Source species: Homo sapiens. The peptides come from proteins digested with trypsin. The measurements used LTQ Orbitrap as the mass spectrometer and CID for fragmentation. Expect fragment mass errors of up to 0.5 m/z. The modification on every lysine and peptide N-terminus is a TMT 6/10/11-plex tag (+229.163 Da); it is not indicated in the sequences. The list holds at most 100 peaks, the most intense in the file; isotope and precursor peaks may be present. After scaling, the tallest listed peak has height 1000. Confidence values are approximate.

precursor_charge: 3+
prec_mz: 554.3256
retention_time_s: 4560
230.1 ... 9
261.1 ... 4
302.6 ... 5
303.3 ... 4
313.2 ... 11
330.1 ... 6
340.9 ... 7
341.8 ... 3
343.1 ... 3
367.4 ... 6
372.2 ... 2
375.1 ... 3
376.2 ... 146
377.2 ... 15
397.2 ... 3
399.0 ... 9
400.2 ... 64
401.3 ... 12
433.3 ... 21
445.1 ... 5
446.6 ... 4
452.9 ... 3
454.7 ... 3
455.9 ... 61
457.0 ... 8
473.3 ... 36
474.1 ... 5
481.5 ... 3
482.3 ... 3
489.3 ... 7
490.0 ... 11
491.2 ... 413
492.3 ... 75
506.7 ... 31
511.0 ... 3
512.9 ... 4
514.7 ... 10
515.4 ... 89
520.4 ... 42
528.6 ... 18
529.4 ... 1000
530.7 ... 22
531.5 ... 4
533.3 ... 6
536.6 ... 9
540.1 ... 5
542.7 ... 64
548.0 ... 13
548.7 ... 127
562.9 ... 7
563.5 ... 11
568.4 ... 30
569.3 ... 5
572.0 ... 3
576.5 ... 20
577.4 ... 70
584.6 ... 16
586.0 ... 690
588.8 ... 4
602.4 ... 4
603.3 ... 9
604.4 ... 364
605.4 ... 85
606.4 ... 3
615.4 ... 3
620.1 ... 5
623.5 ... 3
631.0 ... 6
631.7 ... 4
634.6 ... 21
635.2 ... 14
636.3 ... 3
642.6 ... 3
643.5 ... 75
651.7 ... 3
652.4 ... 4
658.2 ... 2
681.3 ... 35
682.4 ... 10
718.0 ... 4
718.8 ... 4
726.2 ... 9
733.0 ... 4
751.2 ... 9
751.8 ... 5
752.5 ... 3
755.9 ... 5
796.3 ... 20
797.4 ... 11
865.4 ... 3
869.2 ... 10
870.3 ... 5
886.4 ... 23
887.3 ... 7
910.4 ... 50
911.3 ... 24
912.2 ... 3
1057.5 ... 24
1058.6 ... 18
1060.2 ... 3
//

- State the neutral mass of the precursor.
  Neutral mass = 3 × (m/z − 1.00728) = 1659.955 Da.

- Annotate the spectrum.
  376.2 is y1 +K; 491.2 is y2 +D; 604.4 is y3 +L; 433.3 is y5++ +NF; 400.2 is b2 +GI; 568.4 is b4 +PA; 681.3 is b5 +L; 796.3 is b6 +D; 910.4 is b7 +N; 455.9 is b7++; 1057.5 is b8 +F; 529.4 is b8++; 586.0 is b9++ +L; 643.5 is b10++ +D; 473.3 is y2-H2O; 520.4 is b8-H2O++; 548.7 is precursor-H2O+++; 377.2 is y1 iso1; 401.3 is b2 iso1; 474.1 is y2-H2O iso1; 492.3 is y2 iso1; 569.3 is b4 iso1; 605.4 is y3 iso1; 682.4 is b5 iso1; 797.4 is b6 iso1; 911.3 is b7 iso1; 1058.6 is b8 iso1

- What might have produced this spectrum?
  GIPALDNFLDK
Estimated confidence: 0.99
Not ruled out: none

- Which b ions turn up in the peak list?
  b2, b4, b5, b6, b7, b8, b9 and b10.

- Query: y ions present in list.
  y1, y2, y3 and y5.